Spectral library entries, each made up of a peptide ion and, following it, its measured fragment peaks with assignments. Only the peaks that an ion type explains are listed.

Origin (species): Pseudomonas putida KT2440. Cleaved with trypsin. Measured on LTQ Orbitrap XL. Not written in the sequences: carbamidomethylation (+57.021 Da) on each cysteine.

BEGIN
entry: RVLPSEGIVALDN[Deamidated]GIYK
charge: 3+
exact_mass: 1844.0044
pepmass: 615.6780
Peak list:
129.1022|0.293 y1-H2O
136.0757|0.441 immonium Y
143.1180|0.172 internal-GI-CO
157.1334|0.169 internal-AL-CO
171.1124|0.104 internal-GI
185.1275|0.100 internal-AL
310.1770|0.177 y2
370.2121|0.043 b7++
480.2829|0.186 y4
595.3110|0.183 y5
710.3317|0.195 y6
739.4078|1.000 b7
823.4175|0.255 y7
824.4977|0.093 a8
852.4939|0.734 b8
894.4553|0.342 y8
993.5263|0.112 y9
END
Est. probability: 99%